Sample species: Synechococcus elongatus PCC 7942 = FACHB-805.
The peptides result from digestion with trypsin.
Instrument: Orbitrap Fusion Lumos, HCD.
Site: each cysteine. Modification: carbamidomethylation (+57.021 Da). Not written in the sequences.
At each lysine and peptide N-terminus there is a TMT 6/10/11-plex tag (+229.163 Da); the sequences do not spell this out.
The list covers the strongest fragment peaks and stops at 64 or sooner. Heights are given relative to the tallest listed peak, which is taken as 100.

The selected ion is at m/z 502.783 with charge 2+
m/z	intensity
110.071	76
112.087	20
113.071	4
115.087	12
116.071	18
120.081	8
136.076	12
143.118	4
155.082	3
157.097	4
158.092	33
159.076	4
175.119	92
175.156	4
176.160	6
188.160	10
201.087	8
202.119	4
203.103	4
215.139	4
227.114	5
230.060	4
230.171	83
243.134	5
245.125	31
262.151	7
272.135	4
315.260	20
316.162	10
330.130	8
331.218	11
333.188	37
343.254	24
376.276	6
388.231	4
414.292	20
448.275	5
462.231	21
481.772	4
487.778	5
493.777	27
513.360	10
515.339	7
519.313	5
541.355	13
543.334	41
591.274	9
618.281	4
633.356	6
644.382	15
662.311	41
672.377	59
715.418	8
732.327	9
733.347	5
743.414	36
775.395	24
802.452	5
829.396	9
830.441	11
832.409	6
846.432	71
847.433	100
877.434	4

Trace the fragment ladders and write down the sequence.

With a charge of 2+, the precursor at m/z 502.783 amounts to 1003.551 Da as a neutral molecule.

Here is the y series, read from the C-terminus and starting from water plus a proton (19.018):
y1 175.119: +156.101 = R
y2 262.151: +87.032 = S
y3 333.188: +71.037 = A
y4 462.231: +129.043 = E
y5 591.274: +129.043 = E
y6 662.311: +71.037 = A
Whole peptide (MH+) minus the last y ion: 342.25 = L/I with the terminal +229.16

Stepping through the b ions from the N-terminus, beginning from a proton (1.007):
b1 343.254: +342.247 = L/I with the terminal +229.16
b2 414.292: +71.038 = A
b3 543.334: +129.042 = E
b4 672.377: +129.043 = E
b5 743.414: +71.037 = A
b6 830.441: +87.027 = S
Last b -> MH+ - H2O (whole peptide): 156.11 = R

matched_peptide = LAEEASR; calculated_mass = 1003.550 Da. The ladders do not distinguish L from I.

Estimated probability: 0.99
Ion assignments: 112.087 is imm R-NH3, 158.092 is y(1)-NH3, 159.076 is int. AS, 175.119 is y(1), 201.087 is int. AE, 230.171 is intact tag, 245.125 is y(2)-NH3, 262.151 is y(2), 315.260 is a(1), 316.162 is y(3)-NH3, 330.130 is int. AEE, 333.188 is y(3), 343.254 is b(1), 414.292 is b(2), 462.231 is y(4), 493.777 is precursor-H2O²⁺, 515.339 is a(3), 543.334 is b(3), 591.274 is y(5), 644.382 is a(4), 662.311 is y(6), 672.377 is b(4), 715.418 is a(5), 743.414 is b(5), 802.452 is a(6), 830.441 is b(6)